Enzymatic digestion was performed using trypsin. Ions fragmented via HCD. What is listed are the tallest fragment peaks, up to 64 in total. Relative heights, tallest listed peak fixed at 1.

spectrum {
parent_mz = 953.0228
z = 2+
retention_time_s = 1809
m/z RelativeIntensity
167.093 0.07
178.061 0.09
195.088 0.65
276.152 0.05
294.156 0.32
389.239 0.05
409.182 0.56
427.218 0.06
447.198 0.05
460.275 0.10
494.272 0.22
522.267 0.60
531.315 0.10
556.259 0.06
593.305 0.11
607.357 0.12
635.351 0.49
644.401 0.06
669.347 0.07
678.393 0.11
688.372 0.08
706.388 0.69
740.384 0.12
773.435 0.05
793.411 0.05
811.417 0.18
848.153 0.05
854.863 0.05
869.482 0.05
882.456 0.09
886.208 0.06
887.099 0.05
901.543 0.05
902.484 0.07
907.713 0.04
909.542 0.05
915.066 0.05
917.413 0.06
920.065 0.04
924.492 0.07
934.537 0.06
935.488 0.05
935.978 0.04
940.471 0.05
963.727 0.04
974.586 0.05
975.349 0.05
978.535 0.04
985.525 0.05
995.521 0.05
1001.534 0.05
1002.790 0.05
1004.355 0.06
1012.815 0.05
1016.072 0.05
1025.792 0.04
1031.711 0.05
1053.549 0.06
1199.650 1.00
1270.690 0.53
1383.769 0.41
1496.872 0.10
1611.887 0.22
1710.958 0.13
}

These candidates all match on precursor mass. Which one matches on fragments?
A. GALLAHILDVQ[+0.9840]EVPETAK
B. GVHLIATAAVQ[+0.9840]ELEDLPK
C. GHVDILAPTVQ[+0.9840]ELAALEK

Choice C (GHVDILAPTVQ[+0.9840]ELAALEK). How many b and y ions match? 3 for A, 3 for B and 19 for C.

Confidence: very strong, 99%
Matched peaks: a2+ 167.09, b2+ 195.09, y2+ 276.15, b3+ 294.16, y3+ 389.24, b4+ 409.18, int PTVQ[+0.9840] 427.22, y4+ 460.28, a5+ 494.27, b5+ 522.27, y5+ 531.32, int PTVQ[+0.9840]E 556.26, a6+ 607.36, b6+ 635.35, y6+ 644.40, int PTVQ[+0.9840]EL 669.35, a7+ 678.39, b7-H2O+ 688.37, b7+ 706.39, y7+ 773.44, y8+ 902.48, y11+ 1199.65, y12+ 1270.69, y13+ 1383.77, y14+ 1496.87, y15+ 1611.89, y16+ 1710.96